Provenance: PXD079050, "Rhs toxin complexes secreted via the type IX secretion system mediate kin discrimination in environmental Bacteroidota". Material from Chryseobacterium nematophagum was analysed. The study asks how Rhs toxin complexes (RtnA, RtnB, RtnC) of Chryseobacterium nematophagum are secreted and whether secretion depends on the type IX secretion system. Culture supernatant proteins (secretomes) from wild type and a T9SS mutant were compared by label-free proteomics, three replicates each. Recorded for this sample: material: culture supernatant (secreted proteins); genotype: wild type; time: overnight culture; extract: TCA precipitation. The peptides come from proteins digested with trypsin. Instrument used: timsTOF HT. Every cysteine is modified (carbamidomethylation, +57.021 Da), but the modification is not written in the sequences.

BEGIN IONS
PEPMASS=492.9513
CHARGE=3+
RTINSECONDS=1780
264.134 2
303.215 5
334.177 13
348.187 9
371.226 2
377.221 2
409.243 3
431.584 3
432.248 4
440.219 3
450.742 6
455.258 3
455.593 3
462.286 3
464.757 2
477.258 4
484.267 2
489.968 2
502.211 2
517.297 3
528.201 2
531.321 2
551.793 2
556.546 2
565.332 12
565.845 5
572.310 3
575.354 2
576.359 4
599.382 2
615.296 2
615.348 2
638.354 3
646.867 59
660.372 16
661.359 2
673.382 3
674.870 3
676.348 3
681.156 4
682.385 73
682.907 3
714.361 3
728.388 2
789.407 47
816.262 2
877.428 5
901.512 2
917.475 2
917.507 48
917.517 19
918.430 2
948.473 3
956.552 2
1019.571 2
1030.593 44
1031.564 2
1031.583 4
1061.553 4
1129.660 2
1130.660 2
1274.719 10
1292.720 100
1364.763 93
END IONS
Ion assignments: 303.215 y2 +KR, 531.321 y4 +DL, 660.372 y5 +E, 789.407 y6 +E, 917.507 y7 +K, 1030.593 y8 +L, 1129.660 y9 +V, 565.332 y9++, 1292.720 y10 +Y, 646.867 y10++, 682.385 y11++ +A, 455.258 y11+++, 348.187 b3 +IAY, 409.243 b7++, 1061.553 b9 +ED, 450.742 y7-NH3++, 1274.719 y10-H2O, 638.354 y10-NH3++, 673.382 y11-H2O++, 464.757 b8-H2O++, 334.177 int AYV, 502.211 int KEED, 455.593 y11+++ isotope, 1130.660 y9 isotope
Sequence: IAYVLKEEDLKR
Chance of being right: 0.99
Close rivals: none close
Modified residues: none
Elemental formula: C67H113N17O20
Explained intensity: 69%
Backbone bonds with an ion: 10 of 11
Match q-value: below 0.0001
Measured neutral mass: 1475.832 Da
Residues the ladder does not order: K11-R12